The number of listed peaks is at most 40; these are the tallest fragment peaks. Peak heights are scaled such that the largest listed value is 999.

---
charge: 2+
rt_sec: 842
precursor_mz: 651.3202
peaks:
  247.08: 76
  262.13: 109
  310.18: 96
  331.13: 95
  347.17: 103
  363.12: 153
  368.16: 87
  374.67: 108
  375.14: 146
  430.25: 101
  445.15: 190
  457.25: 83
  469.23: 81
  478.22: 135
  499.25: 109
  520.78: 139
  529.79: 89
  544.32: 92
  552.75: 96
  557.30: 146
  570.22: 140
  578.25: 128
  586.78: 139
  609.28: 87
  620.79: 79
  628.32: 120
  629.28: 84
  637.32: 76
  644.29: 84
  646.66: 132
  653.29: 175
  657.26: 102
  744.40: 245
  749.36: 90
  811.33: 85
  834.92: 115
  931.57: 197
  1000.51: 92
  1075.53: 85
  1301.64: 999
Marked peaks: 310.18: y2 +YK, 744.40: y6, 445.15: b4, 520.78: y9-NH3^2, 1301.64: p
First choice: DEEALPHISYK - probable
Elemental formula: C58H88N14O20; Theoretical neutral mass: 1300.6299 Da; Precursor error: -3.1 ppm; Explained intensity: 30%; Bond coverage: 3 of 10; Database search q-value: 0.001; Source protein: Binding-protein-dependent transport systems inner membrane component (Amuc_1854, B2UN57); Position in protein: 231-241; Species: Akkermansia muciniphila; Residues whose order the peaks leave open: D1-A4, P6-S9, Y10-K11

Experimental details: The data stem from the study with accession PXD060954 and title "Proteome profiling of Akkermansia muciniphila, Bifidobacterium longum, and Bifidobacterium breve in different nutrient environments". The biological material was derived from Akkermansia muciniphila ATCC BAA-835. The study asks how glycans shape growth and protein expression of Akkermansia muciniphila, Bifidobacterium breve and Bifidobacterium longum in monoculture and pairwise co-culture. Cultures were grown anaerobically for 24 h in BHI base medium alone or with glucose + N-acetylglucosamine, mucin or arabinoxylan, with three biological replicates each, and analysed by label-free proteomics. Proteins were subjected to digestion with trypsin. MS/MS acquired on timsTOF Pro.